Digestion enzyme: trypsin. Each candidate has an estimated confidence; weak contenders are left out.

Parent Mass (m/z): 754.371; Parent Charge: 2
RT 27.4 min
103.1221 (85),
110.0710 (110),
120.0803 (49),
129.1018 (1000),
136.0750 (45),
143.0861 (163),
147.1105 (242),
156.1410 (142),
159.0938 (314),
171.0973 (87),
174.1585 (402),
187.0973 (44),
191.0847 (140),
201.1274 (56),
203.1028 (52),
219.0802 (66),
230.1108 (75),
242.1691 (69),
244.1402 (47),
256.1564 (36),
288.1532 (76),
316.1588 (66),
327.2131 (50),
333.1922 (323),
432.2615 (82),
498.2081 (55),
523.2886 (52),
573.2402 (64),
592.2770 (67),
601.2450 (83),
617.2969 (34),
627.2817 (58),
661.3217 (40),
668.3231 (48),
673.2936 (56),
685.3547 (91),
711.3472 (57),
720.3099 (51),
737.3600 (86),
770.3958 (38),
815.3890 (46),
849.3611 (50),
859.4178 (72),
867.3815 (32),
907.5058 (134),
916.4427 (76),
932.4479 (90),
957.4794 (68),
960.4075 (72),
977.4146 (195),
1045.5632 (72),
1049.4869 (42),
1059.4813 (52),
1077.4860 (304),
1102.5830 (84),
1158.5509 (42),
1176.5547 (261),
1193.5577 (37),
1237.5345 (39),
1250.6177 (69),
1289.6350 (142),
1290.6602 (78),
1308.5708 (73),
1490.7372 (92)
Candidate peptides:
  SMSTGHFTQVVWK, near certain
PTMs: none
Monoisotopic mass: 1506.7289 Da
Cleavages seen: 7 of 12
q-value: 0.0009
Precursor neutral mass: 1506.727 Da
Stretches of unproven order: S1-M2, S3-H6, F7-T8
Peak labels: {"y1+": 147.1105, "y2+": 333.1922, "y3+": 432.2615, "y7+": 907.5058, "b2+": 219.0802, "b6+": 601.2450, "b8+": 849.3611, "b9+": 977.4146, "y1-H2O+": 129.1018, "a2+": 191.0847, "imm(H)": 110.0710, "imm(F)": 120.0803, "imm(W)": 159.0938}